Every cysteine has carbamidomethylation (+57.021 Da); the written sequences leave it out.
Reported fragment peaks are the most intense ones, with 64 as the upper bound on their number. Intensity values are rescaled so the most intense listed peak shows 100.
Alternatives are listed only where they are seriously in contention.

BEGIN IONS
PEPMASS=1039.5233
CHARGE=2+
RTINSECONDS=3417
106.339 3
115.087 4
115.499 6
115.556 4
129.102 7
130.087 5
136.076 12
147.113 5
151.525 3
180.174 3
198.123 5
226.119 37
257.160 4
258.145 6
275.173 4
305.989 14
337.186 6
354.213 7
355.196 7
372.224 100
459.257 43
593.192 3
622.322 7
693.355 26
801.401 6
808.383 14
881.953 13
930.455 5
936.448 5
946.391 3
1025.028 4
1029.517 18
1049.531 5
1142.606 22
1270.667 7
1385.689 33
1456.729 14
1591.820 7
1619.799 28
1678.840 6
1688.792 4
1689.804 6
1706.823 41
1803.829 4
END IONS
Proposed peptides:
#1 VTDEVTREVLQDAYSPQK: 99%
Modified residues: none
Chemical formula: C89H144N24O33
Theoretical neutral mass: 2077.0328 Da
Mass error: -0.3 ppm
Bond coverage: 12 of 17
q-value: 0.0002
Protein match: Spore coat protein (sipL, Q181G7)
Species: Clostridioides difficile
Order not shown by the fragments: V1-D3, E4-R7
Marked peaks: 129.10 y(1)-H2O, 130.09 y(1)-NH3, 136.08 Y immonium, 147.11 y(1), 198.12 internal-PQ-CO, 226.12 internal-PQ, 257.16 y(2)-H2O, 258.15 y(2)-NH3, 275.17 y(2), 354.21 y(3)-H2O, 355.20 y(3)-NH3, 372.22 y(3), 459.26 y(4), 622.32 y(5), 693.36 y(6), 801.40 b(7), 808.38 y(7), 881.95 y(15)++, 930.46 b(8), 936.45 y(8), 1029.52 b(9), 1049.53 y(9), 1142.61 b(10), 1270.67 b(11), 1385.69 b(12), 1456.73 b(13), 1619.80 b(14), 1678.84 a(15), 1689.80 b(15)-NH3, 1706.82 b(15)

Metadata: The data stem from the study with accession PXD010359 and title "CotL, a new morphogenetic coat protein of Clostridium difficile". Taxonomy: Clostridioides difficile 630. Sample details: strain: 630; material: spores; extract: total spore proteins, urea 8 M. The proteins underwent trypsin digestion. Recorded with HCD fragmentation (instrument: Q Exactive HF).